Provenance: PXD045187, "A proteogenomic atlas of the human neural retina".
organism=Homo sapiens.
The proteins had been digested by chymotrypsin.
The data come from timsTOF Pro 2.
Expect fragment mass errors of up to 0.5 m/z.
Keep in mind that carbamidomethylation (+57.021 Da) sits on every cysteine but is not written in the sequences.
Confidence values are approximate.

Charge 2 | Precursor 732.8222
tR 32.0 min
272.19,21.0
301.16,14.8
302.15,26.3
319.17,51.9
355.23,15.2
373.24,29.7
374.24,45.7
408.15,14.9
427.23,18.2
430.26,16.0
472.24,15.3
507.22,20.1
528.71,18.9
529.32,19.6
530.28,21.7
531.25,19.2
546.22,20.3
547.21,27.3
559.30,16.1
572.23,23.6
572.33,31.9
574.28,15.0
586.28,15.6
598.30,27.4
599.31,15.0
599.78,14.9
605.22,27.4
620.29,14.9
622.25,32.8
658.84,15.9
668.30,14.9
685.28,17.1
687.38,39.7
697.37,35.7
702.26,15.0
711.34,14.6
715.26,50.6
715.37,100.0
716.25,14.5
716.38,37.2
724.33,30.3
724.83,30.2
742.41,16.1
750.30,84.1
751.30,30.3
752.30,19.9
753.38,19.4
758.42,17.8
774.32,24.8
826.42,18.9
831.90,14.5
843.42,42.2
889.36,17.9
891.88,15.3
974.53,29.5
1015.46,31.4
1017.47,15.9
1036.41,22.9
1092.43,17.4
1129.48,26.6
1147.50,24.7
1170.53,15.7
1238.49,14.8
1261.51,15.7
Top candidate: SALTGEGVQDGMNW (very strong)
Formula: C61H93N17O23S; Error: -3.6 ppm; Cleavages seen: 9 of 13; From protein: ADP-ribosylation factor-like protein 3 (ARL3, P36405); Protein's organism: Homo sapiens; Precursor neutral mass: 1463.630 Da; Termini: one end was not made by the enzyme
Peak assignments: 715.37 b8, 750.30 y6, 319.17 y2, 843.42 b9, 697.37 b8-H2O, 622.25 y5, 1015.46 b11, 751.30 y6 13C, 373.24 b4, 598.30 b7-H2O, 605.22 y5-NH3, 1129.48 b12-NH3, 302.15 y2-NH3, 272.19 b3, 507.22 y4, 826.42 b9-NH3, 889.36 y8-NH3, 1092.43 y10, 559.30 b6, 430.26 b5, 1017.47 y9-H2O, 355.23 b4-H2O, 301.16 y2-H2O, 716.25 b8 13C